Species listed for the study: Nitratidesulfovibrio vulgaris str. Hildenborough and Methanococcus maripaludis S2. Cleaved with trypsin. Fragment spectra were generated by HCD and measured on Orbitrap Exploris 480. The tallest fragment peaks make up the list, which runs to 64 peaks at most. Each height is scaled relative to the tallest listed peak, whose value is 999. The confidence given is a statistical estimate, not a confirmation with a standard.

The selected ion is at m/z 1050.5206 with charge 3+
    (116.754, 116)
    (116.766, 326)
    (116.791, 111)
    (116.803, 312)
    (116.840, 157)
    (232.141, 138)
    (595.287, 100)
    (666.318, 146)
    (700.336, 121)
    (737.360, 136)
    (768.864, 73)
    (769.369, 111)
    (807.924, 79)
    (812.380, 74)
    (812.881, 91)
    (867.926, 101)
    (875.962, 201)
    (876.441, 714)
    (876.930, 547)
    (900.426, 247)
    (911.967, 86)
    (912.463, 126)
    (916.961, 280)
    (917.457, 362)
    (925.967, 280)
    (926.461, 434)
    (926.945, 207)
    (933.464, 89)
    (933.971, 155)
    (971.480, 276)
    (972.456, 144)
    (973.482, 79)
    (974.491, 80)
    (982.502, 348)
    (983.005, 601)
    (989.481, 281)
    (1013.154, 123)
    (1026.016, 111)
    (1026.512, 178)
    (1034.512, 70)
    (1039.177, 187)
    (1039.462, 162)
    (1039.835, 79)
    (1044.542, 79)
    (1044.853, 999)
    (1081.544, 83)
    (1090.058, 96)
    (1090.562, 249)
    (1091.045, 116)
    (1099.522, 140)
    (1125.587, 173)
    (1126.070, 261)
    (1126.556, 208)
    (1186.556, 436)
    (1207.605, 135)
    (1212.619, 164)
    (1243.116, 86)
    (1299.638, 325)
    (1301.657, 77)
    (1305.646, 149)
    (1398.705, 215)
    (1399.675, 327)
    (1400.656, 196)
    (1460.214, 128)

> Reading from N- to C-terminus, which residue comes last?
Arginine [R].

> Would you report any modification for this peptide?
No reportable modification.

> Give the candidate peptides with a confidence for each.
LAGNGQGEGKTRDDHSKVISQAYAAYAEGR
Conf.: near certain, 99%
Could also be: none close

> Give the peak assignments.
232.141 [y2], 595.287 [y5], 666.318 [y6], 737.360 [y7], 900.426 [y8], 971.480 [y9], 1099.522 [y10], 1186.556 [y11], 1299.638 [y12], 1398.705 [y13], 875.962 [y16^2], 933.464 [y17^2], 912.463 [b10], 1399.675 [b14], 700.336 [b14^2], 768.864 [b15^2], 812.380 [b16^2], 876.441 [b17^2], 925.967 [b18^2], 982.502 [b19^2], 1026.016 [b20^2], 1090.058 [b21^2], 1125.587 [b22^2], 867.926 [b17-NH3^2], 916.961 [b18-H2O^2], 917.457 [b18-NH3^2], 973.482 [b19-H2O^2], 1081.544 [b21-NH3^2], 1044.853 [precursor-NH3^3], 769.369 [b15^2 isotope], 812.881 [b16^2 isotope], 926.461 [b18^2 isotope], 933.971 [y17^2 isotope], 983.005 [b19^2 isotope], 1026.512 [b20^2 isotope]

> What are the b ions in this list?
b10, b14, b15, b16, b17, b18, b19, b20, b21 and b22.

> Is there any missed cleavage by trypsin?
It contains 3, located after K10, R12 and K17.

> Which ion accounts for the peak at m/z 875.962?
You are looking at y16^2 at m/z 875.962, which corresponds to the last 16 residues (HSKVISQAYAAYAEGR), charge 2+.

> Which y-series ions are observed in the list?
y2, y5, y6, y7, y8, y9, y10, y11, y12, y13, y16 and y17.